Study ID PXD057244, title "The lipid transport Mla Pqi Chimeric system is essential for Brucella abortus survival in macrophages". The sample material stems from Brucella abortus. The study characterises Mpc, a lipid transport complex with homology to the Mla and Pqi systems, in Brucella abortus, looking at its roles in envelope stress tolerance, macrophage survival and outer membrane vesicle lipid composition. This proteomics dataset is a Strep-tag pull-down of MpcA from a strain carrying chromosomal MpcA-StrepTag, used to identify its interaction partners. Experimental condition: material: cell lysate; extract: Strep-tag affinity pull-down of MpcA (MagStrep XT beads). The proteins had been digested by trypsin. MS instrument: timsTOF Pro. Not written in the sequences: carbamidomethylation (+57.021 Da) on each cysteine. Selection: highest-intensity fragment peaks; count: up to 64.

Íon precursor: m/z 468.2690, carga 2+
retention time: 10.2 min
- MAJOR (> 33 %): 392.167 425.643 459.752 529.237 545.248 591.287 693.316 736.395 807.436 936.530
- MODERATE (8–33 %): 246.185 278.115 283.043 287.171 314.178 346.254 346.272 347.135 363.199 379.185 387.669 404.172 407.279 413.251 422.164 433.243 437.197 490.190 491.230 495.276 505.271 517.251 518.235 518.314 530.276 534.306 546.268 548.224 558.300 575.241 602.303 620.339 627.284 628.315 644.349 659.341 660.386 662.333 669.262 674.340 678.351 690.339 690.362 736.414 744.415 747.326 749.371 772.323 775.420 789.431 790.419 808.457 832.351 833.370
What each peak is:
  246.185 y2 +VK
  736.395 y6
  807.436 y7 +A
  314.178 b3 +KAN
  591.287 b5 +YN
  690.362 b6 +V
  789.431 b7 +V
  790.419 y7-NH3
  459.752 p-NH3++
Likeliest peptide: KANYNVVK
Reliability: 99%
Molecular formula: C42H70N12O12 | Theoretical neutral mass: 934.5236 Da | From protein: DUF2291 domain-containing protein (BruAb2_0370, Q578Y3) | Location: 117-124 | Species: Brucella abortus